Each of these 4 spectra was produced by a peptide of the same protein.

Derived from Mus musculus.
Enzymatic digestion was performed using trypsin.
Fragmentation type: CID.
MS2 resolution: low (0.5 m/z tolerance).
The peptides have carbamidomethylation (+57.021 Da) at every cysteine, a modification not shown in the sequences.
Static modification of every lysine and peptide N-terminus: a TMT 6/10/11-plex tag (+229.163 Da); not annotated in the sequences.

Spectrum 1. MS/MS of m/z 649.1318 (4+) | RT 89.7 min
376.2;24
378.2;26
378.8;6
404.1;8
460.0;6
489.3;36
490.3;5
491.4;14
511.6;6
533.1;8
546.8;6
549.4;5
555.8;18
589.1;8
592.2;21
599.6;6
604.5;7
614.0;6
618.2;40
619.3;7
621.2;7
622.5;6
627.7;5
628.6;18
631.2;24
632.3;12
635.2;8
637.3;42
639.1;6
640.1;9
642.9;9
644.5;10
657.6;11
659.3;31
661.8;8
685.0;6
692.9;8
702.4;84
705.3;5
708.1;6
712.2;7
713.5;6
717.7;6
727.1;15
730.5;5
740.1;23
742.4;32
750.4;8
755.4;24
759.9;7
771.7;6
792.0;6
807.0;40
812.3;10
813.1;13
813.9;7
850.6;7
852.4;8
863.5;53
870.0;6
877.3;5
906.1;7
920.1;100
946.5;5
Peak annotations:
  376.2 y1 +K
  489.3 y2 +L
  618.2 y3 +E
  755.4 y4 +H
  378.2 y4++
  491.4 y6++ +LI
  555.8 y7++ +E
  792.0 y9++ +KD
  946.5 y12++ +PVL
  750.4 y15+++ +DEI
  589.1 b3 +DDE
  685.0 b8++
  742.4 b9++ +D
  807.0 b10++ +E
  863.5 b11++ +L
  920.1 b12++ +I
  659.3 b13+++ +H
  740.1 b15+++ +EL
  702.4 b4 or b14+++
  490.3 y2 isotope
  619.3 y3 isotope
Candidate sequences: {"DDEIPVLKDELIHELK": 0.99}

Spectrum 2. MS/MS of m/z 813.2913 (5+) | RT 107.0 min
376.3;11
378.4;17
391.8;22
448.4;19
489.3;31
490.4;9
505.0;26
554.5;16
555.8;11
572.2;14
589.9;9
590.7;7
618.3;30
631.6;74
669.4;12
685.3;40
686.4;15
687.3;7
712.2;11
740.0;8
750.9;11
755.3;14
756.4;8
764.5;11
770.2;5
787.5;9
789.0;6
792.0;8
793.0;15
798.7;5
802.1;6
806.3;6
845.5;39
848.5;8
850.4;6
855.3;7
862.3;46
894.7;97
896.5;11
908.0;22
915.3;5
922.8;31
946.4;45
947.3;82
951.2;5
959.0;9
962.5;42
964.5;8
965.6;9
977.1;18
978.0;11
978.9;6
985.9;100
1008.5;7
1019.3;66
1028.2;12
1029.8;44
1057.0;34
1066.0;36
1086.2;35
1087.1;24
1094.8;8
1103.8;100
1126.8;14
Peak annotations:
  376.3 y1 +K
  489.3 y2 +L
  618.3 y3 +E
  755.3 y4 +H
  378.4 y4++
  555.8 y7++ +ELI
  792.0 y9++ +KD
  848.5 y10++ +L
  712.2 y14+++
  789.0 y16+++ +DD
  962.5 y18+++ +YK
  985.9 y19+++ +A
  1126.8 y23+++
  572.2 b4
  685.3 b5 +L
  1008.5 b8 +PLL
  1029.8 b15++
  1086.2 b16++ +I
  964.5 y6-NH3
  764.5 b6-H2O
  908.0 y17+++ or b13++
  490.4 y2 isotope
  686.4 b5 isotope
  756.4 y4 isotope
Candidate sequences: {"TLAGLPLLVAYKDDEIPVLKDELIHELK": 0.99}

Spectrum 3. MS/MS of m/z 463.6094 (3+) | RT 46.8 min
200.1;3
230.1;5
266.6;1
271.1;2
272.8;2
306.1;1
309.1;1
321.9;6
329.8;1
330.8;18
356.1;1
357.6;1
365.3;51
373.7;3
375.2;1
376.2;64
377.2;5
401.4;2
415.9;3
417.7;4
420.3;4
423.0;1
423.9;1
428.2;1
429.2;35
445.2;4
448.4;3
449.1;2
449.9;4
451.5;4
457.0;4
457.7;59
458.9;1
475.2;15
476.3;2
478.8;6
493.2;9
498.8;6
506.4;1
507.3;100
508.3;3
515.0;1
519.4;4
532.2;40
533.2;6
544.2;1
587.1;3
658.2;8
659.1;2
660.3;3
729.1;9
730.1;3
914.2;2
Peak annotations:
  376.2 y1 +K
  475.2 y2 +V
  532.2 y3 +G
  660.3 y4 +Q
  330.8 y4++
  587.1 b3 +EVE
  658.2 b4 +A
  729.1 b5 +A
  365.3 b5++
  429.2 b6++ +Q
  507.3 b8++ +GV
  377.2 y1 isotope
  476.3 y2 isotope
  533.2 y3 isotope
  659.1 b4 isotope
  730.1 b5 isotope
Candidate sequences: {"EVEAAQGVK": 0.99}

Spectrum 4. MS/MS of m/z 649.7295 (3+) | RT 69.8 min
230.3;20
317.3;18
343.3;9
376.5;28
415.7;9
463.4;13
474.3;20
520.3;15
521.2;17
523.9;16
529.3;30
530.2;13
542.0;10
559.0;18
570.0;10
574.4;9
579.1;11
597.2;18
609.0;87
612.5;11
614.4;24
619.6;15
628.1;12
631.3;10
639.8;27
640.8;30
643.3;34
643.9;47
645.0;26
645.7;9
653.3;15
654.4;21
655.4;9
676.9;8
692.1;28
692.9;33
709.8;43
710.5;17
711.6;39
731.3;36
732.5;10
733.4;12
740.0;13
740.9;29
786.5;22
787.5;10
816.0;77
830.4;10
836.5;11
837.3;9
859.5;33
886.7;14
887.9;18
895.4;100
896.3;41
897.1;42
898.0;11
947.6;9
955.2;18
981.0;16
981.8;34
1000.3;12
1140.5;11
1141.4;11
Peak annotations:
  733.4 y2 +KK
  947.6 y4 +TL
  523.9 y5++ +V
  609.0 y7++ +VA
  709.8 y9++ +SD
  816.0 y11++ +PD
  317.3 b1 +S
  529.3 b3 +PD
  731.3 b5 +SD
  830.4 b6 +V
  415.7 b6++
  1000.3 b8 +AV
  786.5 b11++ +TLK
  643.9 p-H2O+++
  530.2 b3 isotope
  732.5 b5 isotope
Candidate sequences: {"SPDSDVAVTLKK": 0.99}

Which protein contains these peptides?
Eukaryotic translation initiation factor 5B (Eif5b, Q05D44).

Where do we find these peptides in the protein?
SPDSDVAVTLKK (763-774), EVEAAQGVK (920-928), TLAGLPLLVAYKDDEIPVLKDELIHELK (937-964), DDEIPVLKDELIHELK (949-964).

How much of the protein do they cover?
That is 49 of 1216 residues, so 4%.